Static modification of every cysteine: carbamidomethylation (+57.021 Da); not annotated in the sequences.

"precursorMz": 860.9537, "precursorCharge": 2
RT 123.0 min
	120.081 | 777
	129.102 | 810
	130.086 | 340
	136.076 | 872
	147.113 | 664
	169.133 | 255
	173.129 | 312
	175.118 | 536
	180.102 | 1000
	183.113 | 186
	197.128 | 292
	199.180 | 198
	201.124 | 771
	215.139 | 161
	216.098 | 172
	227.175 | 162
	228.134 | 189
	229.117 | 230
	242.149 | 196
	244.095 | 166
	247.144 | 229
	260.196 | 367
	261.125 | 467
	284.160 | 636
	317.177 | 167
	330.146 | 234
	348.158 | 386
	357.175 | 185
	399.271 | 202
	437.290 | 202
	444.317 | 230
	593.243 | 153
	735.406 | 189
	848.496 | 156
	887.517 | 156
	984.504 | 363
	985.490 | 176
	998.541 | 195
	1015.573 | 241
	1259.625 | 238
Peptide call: IM[Oxidation]SMNLQDSQIAILK
Match confidence: secure, 99%
Modifications: oxidation on M2
Molecular formula: C73H129N19O24S2
Calculated mass: 1719.8899 Da
Mass error: +1.7 ppm
Backbone bonds with an ion: 8 of 14
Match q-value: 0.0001
Protein match: Rna-binding ras-gap sh3 binding protein related (A0A3Q0KDZ3)
Order taken from the database: I1-M2, M4-N5, D8-I11, A12-I13
Peak annotations: 129.10 = y1-H2O, 130.09 = y1-NH3, 147.11 = y1, 197.13 = b2-CH4SO, 260.20 = y2, 261.13 = b2, 284.16 = b3-CH4SO, 330.15 = b3-H2O, 348.16 = b3, 357.18 = internal-LQD, 444.32 = y4, 593.24 = b5, 887.52 = y8, 998.54 = y9-NH3, 1015.57 = y9

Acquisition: Biological source: Schistosoma mansoni. Recorded for this sample: material: male head; time: adult, 45 days after mouse infection; sex: male. Digestion protease: trypsin.